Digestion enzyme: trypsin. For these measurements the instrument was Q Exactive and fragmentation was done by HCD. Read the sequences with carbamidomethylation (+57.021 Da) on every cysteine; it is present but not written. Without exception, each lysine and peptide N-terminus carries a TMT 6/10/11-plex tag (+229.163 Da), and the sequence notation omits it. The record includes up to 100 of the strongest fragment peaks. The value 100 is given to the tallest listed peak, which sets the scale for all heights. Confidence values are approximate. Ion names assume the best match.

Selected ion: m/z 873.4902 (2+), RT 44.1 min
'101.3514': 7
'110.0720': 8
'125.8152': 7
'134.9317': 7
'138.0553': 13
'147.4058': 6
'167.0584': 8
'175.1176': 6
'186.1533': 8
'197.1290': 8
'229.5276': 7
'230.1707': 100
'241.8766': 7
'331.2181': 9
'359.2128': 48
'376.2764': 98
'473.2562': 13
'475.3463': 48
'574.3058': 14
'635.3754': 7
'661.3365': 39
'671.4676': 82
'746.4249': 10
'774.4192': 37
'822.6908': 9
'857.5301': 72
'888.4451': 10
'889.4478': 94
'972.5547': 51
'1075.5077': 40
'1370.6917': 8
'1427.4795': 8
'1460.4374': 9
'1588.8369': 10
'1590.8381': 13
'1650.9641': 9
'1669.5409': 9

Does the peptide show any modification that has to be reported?
Yes. The peptide carries the following: deamidation on N6.

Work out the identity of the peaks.
int. PV = 197.1290, intact tag = 230.1707, a1 = 331.2181, b1 = 359.2128, y1 = 376.2764, b2 = 473.2562, y2 = 475.3463, b3 = 574.3058, b4 = 661.3365, y4 = 671.4676, a5 = 746.4249, b5 = 774.4192, y6 = 857.5301, b6 = 889.4478, y7 = 972.5547, b8 = 1075.5077, b11 = 1370.6917

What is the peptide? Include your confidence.
  ENTSLN(+0.98)GEPVVK, confident

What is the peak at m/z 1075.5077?
m/z 1075.5077 corresponds to b8, i.e. the first 8 residues (ENTSLNGE), charge 1+.